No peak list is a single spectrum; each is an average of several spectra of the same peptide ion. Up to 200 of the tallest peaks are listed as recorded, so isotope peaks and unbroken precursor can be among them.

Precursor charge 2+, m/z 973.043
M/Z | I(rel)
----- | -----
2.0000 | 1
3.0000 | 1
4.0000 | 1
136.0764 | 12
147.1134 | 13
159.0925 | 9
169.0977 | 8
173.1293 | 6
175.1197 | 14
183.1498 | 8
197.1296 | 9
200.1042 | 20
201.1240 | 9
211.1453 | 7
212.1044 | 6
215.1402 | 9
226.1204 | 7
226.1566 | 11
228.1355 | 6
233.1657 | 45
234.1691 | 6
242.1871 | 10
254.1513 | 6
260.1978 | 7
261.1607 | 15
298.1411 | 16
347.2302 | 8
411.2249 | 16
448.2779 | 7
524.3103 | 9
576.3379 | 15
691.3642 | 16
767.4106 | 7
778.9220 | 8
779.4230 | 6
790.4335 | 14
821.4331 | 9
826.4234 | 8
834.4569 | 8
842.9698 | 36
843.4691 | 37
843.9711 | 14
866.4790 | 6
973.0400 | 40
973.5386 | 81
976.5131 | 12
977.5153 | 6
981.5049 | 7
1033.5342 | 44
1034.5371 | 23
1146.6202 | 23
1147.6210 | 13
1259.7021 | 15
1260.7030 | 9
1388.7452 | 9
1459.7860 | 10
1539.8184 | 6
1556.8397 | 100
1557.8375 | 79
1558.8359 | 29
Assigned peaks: 1556.84 = y14 | 973.54 = precursor++ isotope | 1557.84 = y14 isotope | 233.17 = a2 | 1033.53 = y9 | 973.04 = precursor++ | 843.47 = y15++ isotope | 842.97 = y15++ | 1558.84 = y14 2nd isotope | 1034.54 = y9 isotope | 1146.62 = y10 | 411.22 = PAEL internal | 691.36 = y6 | 298.14 = PAE internal | 261.16 = b2 | 1259.70 = y11 | 576.34 = y5 | 790.43 = y7 | 843.97 = y15++ 2nd isotope | 1147.62 = y10 isotope | 147.11 = y1 | 976.51 = y8 | 226.16 = KP internal | 242.19 = y2-H2O | 1459.79 = y13 | 1260.70 = y11 isotope | 201.12 = SL internal | 524.31 = PAELL internal | 159.09 = Imm-W | 1388.75 = y12 | 169.10 = PA internal | 778.92 = y14++ | 347.23 = y3 | 448.28 = y4 | 260.20 = y2 | 779.42 = y14++ isotope | 1539.82 = y14-NH3 | 173.13 = SL-CO internal | 977.52 = y8 isotope | 234.17 = a2 isotope
Suggested sequence: FIKPAELLGWVDQTSLK
Estimated confidence: 0.99
From protein: Ubiquinone biosynthesis O-methyltransferase (ubiG, P17993) | Protein's organism: Escherichia coli | Order not shown by the fragments: F1-I2

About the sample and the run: The material is from Escherichia coli. Fragmentation = HCD.